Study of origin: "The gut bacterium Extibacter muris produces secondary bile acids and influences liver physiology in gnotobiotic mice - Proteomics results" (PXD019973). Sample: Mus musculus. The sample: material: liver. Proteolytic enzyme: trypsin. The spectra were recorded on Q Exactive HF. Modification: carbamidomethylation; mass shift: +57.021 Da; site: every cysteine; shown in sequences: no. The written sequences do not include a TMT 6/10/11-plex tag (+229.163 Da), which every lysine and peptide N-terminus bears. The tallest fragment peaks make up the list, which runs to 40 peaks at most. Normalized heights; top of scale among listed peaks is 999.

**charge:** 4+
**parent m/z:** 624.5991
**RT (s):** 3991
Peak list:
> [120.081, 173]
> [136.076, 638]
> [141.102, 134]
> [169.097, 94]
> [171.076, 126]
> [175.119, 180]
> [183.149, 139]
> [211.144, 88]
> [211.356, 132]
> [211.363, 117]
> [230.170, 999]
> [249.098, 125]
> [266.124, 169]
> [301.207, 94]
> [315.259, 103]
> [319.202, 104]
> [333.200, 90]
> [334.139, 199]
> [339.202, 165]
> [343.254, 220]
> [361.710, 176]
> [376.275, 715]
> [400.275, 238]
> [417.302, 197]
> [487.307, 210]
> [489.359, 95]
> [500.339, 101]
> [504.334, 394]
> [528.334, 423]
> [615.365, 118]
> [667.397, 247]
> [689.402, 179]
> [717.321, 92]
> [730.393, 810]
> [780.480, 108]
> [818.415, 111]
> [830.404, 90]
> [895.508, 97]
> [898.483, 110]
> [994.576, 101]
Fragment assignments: 376.275 = y1; 504.334 = y2; 667.397 = y3; 780.480 = y4; 895.508 = y5; 994.576 = y6; 343.254 = b1; 400.275 = b2; 528.334 = b3; 615.365 = b4; 730.393 = b5; 898.483 = b7; 487.307 = y2-NH3; 315.259 = a1; 500.339 = a3; 141.102 = int(PA-CO); 169.097 = int(PA); 183.149 = int(PL-CO); 211.144 = int(PL); 266.124 = int(QH); 339.202 = int(PLQ); 136.076 = Imm-Y; 230.170 = intact tag
Candidate sequences:
* LGQSDPAPLQHQVDIYQK [confident, 99%]
PTMs: only the fixed ones | Explained intensity: 74% | Bonds covered: 12 of 17 | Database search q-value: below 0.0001 | Precursor neutral mass: 2494.367 Da | Stretches of unproven order: P6-A7, P8-Q12